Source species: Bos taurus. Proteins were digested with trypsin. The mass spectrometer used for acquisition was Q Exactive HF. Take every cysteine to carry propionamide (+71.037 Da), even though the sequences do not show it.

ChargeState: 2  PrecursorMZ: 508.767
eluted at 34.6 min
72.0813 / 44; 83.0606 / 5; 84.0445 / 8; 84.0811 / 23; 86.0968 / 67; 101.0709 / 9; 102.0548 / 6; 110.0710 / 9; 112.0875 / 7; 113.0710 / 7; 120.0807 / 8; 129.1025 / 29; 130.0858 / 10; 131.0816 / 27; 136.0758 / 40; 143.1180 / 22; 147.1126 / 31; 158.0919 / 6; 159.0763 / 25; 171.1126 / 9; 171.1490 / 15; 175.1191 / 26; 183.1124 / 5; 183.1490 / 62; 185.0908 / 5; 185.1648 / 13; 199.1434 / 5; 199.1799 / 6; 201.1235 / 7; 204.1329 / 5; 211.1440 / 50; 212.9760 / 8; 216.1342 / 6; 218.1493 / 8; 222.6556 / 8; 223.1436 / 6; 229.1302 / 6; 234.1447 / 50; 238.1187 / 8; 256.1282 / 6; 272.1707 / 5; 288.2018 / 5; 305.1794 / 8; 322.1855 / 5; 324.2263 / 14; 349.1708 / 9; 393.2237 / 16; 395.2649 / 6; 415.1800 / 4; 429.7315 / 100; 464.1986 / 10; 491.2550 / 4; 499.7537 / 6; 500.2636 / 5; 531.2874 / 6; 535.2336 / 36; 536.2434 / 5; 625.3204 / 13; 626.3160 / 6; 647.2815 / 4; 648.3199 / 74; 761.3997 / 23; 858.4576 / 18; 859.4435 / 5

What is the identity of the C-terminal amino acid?
Lysine, K.

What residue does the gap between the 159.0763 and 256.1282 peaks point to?
The step is 97.0519; proline (P) has residue mass 97.0528 and matches it.

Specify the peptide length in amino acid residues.
10 amino acid residues.

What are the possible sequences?
ASPLLADDSK
Chance of being right: 99%
Also possible: none in contention

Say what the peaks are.
y1 = 147.1126; y2 = 234.1447; y3 = 349.1708; y4 = 464.1986; y5 = 535.2336; y6 = 648.3199; y7 = 761.3997; y8 = 858.4576; y8++ = 429.7315; b2 = 159.0763; b3 = 256.1282; y1-H2O = 129.1025; y1-NH3 = 130.0858; y2-H2O = 216.1342; b3-H2O = 238.1187; a2 = 131.0816; int PL-CO = 183.1490; int SP = 185.0908; int PL = 211.1440; int PLL = 324.2263; int PLLA = 395.2649; int LADD = 415.1800; int PLLADD = 625.3204; Imm-K-NH3 = 84.0811; Imm-L/I = 86.0968